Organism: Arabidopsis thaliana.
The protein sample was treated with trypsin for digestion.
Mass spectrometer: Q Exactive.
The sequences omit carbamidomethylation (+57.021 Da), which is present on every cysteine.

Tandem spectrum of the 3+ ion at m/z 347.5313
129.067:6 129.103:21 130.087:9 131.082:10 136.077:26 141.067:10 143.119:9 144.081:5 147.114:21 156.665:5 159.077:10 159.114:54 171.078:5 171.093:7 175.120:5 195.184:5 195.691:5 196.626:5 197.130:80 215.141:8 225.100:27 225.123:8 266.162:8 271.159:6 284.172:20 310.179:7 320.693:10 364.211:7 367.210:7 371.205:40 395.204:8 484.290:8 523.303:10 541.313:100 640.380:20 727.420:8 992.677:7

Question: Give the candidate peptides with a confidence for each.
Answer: ELASVGISHK - almost certain

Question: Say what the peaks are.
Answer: 147.11: y1 | 284.17: y2 | 371.21: y3 | 484.29: y4 | 541.31: y5 | 271.16: y5++ | 640.38: y6 | 320.69: y6++ | 727.42: y7 | 364.21: y7++ | 129.10: y1-H2O | 130.09: y1-NH3 | 266.16: y2-H2O | 523.30: y5-H2O | 225.12: b2-H2O | 215.14: a2 | 131.08: internal-AS-CO | 141.07: internal-AS-H2O | 159.08: internal-AS | 225.10: internal-SH | 395.20: internal-GISH

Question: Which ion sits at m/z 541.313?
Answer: m/z 541.313 is assigned as y5, that is, the last 5 residues (GISHK), charge 1+.

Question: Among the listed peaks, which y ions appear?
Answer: y1, y2, y3, y4, y5, y6 and y7.

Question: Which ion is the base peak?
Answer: The ion at m/z 541.313 is y5, corresponding to the last 5 residues (GISHK), charge 1+.